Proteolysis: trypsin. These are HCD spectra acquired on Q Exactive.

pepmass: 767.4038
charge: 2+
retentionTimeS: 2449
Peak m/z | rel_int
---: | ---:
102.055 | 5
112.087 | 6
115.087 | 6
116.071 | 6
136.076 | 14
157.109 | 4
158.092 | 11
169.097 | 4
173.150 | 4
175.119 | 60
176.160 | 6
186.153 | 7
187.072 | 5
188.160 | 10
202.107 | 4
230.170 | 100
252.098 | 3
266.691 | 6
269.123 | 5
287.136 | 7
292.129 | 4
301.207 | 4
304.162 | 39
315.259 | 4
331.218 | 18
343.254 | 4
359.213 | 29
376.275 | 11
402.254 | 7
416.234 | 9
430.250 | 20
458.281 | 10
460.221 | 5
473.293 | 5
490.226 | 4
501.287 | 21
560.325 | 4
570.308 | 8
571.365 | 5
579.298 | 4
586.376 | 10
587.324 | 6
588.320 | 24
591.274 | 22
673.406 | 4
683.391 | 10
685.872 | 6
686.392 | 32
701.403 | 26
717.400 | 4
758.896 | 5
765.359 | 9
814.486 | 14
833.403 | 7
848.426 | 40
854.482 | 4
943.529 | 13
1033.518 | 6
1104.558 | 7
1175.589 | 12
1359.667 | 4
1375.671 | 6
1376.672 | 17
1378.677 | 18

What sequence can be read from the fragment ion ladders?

Precursor m/z 767.4038, charge 2+, neutral mass 1532.793 Da.

Reading the y ions from the C-terminus, with water plus a proton (19.018) as the start:
y1 175.119: +156.101 = R
y2 304.162: +129.043 = E
y? 490.226: +186.064 = a gap that fits W, or A + D, or E + G (order open)
y? 591.274: +101.048 = T
y? 833.403: +242.129 = a gap that fits E + L/I (order open)
y? 1033.518: +200.115 = a gap that fits L/I + S, or T + V (order open)
y? 1104.558: +71.040 = A
y? 1175.589: +71.031 = A
Final y -> MH+: 358.21 = E with the terminal +229.16

The b ladder begins at 1.007 (a proton) and is read from the N-terminus:
b1 359.213: +358.206 = E with the terminal +229.16
b2 430.250: +71.037 = A
b3 501.287: +71.037 = A
b4 588.320: +87.033 = S
b5 701.403: +113.083 = L/I
b6 814.486: +113.083 = L/I
b7 943.529: +129.043 = E

The steps fix [+229.1629]-EAASLLET[186.064 Da]ER, where a mass stands for residues that they leave open. Read L as L or I.

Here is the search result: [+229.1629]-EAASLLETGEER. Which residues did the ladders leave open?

186.064 Da is GE, whose residues add up to 186.064.
Its calculated mass is 1532.789 Da, and the precursor gives 1532.793.

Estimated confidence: confident, 99%
Fragment assignments: 102.055 [immonium E] | 112.087 [immonium R-NH3] | 157.109 [y1-H2O] | 158.092 [y1-NH3] | 175.119 [y1] | 187.072 [internal-GE] | 230.170 [cleaved tag] | 287.136 [y2-NH3] | 304.162 [y2] | 331.218 [a1] | 359.213 [b1] | 402.254 [a2] | 430.250 [b2] | 473.293 [a3] | 490.226 [y4] | 501.287 [b3] | 560.325 [a4] | 570.308 [b4-H2O] | 579.298 [y11-H2O 2+] | 588.320 [b4] | 591.274 [y5] | 673.406 [a5] | 683.391 [b5-H2O] | 701.403 [b5] | 758.896 [prec-NH3 2+] | 814.486 [b6] | 833.403 [y7] | 943.529 [b7] | 1033.518 [y9] | 1104.558 [y10] | 1175.589 [y11]